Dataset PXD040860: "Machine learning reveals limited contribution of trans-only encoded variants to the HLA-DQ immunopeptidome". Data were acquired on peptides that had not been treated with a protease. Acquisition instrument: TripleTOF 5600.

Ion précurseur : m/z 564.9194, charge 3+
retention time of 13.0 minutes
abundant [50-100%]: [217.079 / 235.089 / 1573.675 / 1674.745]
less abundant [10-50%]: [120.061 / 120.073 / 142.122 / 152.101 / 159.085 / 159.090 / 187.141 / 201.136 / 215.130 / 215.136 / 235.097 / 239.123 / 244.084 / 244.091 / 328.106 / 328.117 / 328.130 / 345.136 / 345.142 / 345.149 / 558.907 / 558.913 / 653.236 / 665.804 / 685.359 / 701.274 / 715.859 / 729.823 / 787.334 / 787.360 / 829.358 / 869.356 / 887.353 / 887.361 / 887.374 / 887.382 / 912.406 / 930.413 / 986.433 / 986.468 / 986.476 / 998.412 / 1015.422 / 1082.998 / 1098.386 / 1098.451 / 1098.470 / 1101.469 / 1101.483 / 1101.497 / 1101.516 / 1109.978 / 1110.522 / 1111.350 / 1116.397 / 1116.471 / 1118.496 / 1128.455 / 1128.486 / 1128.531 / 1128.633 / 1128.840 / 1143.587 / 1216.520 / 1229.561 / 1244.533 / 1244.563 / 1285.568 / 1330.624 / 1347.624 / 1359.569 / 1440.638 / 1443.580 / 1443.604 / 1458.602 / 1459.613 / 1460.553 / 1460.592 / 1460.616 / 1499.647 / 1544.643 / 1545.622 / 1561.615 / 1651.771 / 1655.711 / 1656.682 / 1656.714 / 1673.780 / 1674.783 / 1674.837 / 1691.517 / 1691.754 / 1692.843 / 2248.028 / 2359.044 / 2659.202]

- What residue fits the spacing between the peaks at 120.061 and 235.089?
  Difference 115.028, in line with aspartate (D) (residue mass 115.027).

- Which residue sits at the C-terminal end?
  T, that is, threonine.

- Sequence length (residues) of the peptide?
  Its length is 14 residues.

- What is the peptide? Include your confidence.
  LTWQRDGEDQTQDT (very high, 99%)

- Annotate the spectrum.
  y1 (120.06), imm. W (159.09), a2 (187.14), b2 (215.14), y2-H2O (217.08), y2 (235.09), internal DQT (345.14), y3-H2O (345.14), precursor-H2O^3 (558.91), b11^2 (665.80), b5 (685.36), b12^2 (729.82), b13^2 (787.36), b8 (986.47), b9 (1101.50), b10 (1229.56), b11 (1330.62), b12-H2O (1440.64), y12-H2O (1460.59), y13-H2O (1561.62), b13 (1573.68)

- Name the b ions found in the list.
  b2, b5, b8, b9, b10, b11, b12 and b13.

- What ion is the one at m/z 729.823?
  m/z 729.823: b12^2, the first 12 residues (LTWQRDGEDQTQ), charge 2+.

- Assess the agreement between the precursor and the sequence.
  Referenced to the computed m/z of 564.9202, the error is -1.4 ppm.